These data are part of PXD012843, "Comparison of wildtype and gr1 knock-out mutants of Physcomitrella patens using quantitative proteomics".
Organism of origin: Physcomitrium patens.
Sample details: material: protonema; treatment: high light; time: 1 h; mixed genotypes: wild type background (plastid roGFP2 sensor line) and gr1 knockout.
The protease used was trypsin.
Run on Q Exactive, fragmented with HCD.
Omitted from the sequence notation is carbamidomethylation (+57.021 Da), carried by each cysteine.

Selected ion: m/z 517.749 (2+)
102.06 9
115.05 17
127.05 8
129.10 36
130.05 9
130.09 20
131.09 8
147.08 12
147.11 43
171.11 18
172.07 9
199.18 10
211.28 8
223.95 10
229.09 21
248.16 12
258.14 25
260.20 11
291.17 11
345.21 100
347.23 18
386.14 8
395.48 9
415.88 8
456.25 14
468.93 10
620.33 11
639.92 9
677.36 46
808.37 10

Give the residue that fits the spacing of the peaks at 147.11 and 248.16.
Gap of 101.05 observed, consistent with residue mass 101.05 for threonine (T).

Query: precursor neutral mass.
Taking the proton mass 1.00728 off the m/z and then multiplying by 2 gives 1033.483 Da.

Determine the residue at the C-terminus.
Lysine, written K.

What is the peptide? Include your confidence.
GGNEGFQPTK (confidence 99%)

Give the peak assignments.
- 147.11: y1 +K
- 248.16: y2 +T
- 345.21: y3 +P
- 620.33: y5 +FQ
- 677.36: y6 +G
- 115.05: b2 +GG
- 229.09: b3 +N
- 129.10: y1-H2O
- 130.09: y1-NH3
- 456.25: y4-NH3
- 172.07: internal-GN
- 102.06: immonium E

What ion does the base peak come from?
Ion: y3. m/z: 345.21. Corresponds to the last 3 residues (PTK), charge 1+.

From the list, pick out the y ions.
y1, y2, y3, y5 and y6.

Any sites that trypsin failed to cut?
It has none.

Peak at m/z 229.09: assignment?
It is b3 at m/z 229.09: the first 3 residues (GGN), charge 1+.